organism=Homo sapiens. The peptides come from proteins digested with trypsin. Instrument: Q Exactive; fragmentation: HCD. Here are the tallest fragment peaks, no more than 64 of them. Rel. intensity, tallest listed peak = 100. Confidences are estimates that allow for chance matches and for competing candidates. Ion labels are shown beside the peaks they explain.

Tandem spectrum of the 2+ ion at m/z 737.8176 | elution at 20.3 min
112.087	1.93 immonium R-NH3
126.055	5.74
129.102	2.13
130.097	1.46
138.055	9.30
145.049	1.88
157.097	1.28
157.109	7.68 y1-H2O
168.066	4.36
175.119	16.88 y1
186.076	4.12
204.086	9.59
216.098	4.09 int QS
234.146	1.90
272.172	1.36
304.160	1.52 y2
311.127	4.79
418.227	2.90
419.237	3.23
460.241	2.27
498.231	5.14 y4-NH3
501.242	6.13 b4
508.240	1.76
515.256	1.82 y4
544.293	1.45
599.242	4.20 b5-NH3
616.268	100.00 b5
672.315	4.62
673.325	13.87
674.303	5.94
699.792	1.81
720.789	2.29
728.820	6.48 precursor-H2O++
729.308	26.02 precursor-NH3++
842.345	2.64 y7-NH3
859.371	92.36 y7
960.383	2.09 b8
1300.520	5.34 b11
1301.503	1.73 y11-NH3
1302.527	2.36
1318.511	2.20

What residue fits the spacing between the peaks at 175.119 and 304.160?
It works out to 129.041, which fits glutamate (E) (residue mass 129.043).

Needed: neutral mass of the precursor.
The expression (m/z − 1.00728) × 2 evaluates to 1473.621 Da.

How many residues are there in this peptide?
It has 12 residues.

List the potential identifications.
RQSEDPSC[Carbamidomethyl]PNER (99%)

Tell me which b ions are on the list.
b4, b5, b8 and b11.

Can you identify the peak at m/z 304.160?
m/z 304.160, ion y2, the last 2 residues (ER), charge 1+.

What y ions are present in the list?
y1, y2, y4 and y7.

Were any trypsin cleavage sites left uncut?
Number missed: 1, directly after R1.